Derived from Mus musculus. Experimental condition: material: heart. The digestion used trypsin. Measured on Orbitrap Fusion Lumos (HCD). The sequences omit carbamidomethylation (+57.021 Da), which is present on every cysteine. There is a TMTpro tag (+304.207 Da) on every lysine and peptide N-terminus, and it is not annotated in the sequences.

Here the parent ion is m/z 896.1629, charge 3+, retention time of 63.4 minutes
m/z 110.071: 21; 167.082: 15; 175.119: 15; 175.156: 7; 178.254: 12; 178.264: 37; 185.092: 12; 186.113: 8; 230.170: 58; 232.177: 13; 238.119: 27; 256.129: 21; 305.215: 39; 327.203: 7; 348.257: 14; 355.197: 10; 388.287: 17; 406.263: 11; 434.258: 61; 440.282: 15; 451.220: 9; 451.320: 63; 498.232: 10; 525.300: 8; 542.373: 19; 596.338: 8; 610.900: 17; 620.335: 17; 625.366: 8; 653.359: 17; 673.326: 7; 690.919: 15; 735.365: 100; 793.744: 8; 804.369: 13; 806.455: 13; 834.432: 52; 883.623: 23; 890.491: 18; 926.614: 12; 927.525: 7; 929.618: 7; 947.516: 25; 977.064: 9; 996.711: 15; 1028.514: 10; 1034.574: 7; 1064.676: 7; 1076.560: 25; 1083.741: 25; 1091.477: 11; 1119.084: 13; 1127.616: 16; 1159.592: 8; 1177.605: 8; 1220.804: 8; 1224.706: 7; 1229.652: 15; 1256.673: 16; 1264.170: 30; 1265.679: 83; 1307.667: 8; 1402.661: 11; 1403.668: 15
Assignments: 451.320 -> y1; 883.623 -> y2; 996.711 -> y3; 1083.741 -> y4; 542.373 -> y4^2+; 1220.804 -> y5; 610.900 -> y5^2+; 690.919 -> y6^2+; 434.258 -> b1; 620.335 -> b2; 735.365 -> b3; 834.432 -> b4; 947.516 -> b5; 1076.560 -> b6; 1177.605 -> b7; 1159.592 -> b7-H2O; 406.263 -> a1; 890.491 -> p-NH3^3+; 110.071 -> Imm-H; 305.215 -> intact tag
Suggested sequence: EWDVLETECHSLKK
Est. probability: 0.99
PTMs: only the fixed ones
Elemental formula: C101[13C]21H195N23[15N]6O35S
Theoretical neutral mass: 2685.4618 Da
Matched intensity: 46%
Cleavages seen: 13 of 13
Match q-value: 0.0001
From protein: Sarcolemmal membrane-associated protein (Slmap, Q3URD3)
Protein positions: 682-695
Neutral mass: 2685.467 Da